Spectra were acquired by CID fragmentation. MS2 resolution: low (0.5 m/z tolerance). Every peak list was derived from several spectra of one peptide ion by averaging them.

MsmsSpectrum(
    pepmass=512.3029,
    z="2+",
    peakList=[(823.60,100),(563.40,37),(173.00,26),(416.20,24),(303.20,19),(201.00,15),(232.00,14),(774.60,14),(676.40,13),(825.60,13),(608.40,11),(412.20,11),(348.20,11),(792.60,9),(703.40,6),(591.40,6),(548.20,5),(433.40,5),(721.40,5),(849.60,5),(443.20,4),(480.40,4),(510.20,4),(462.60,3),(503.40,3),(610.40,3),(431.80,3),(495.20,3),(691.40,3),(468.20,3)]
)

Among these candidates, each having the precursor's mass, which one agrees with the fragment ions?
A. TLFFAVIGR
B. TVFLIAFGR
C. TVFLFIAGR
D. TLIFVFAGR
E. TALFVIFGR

C, i.e. TVFLFIAGR.

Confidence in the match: very strong, 99%
Interpreted peaks:
173.00,a2
201.00,b2
232.00,y2
303.20,y3
348.20,b3
412.20,y7(2+)
416.20,y4
433.40,a4
443.20,b4-18
503.40,p-18(2+)
563.40,y5
608.40,b5
676.40,y6
703.40,b6-18
721.40,b6
774.60,b7-18
792.60,b7
823.60,y7
849.60,b8